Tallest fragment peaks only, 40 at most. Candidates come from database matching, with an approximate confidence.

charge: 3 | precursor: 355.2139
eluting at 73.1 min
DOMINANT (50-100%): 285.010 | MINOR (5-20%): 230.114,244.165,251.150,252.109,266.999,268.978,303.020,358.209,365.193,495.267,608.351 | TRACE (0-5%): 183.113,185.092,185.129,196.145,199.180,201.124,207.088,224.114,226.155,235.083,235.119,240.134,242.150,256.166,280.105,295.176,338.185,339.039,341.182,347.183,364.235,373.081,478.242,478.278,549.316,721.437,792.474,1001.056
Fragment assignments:
- y2 +PK, 244.165
- y3 +N, 358.209
- y4 +H, 495.267
- y5 +L, 608.351
- y6 +I, 721.437
- y7 +A, 792.474
- b2 +LS, 201.124
- y2-H2O, 226.155
- y3-NH3, 341.182
- y4-NH3, 478.242
- b2-H2O, 183.113
Candidates, best first:
* LSAAILHNPK [90%]
Modified residues: none
Theoretical neutral mass: 1062.6186 Da
Error: +1.2 ppm
Share of listed intensity explained: 15%
Cleavages seen: 7 of 9
From protein: DEAD-box ATP-dependent RNA helicase RhpA (deaD-2, Q8KDL3)
Protein positions: 196-205
Protein's organism: Chlorobaculum tepidum

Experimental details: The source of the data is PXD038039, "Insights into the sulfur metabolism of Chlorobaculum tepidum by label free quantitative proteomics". Taxon: Chlorobaculum tepidum TLS. The sample: material: whole cell lysate; time: 20 hours post incubation. Protease: trypsin. The data were collected using HCD fragmentation.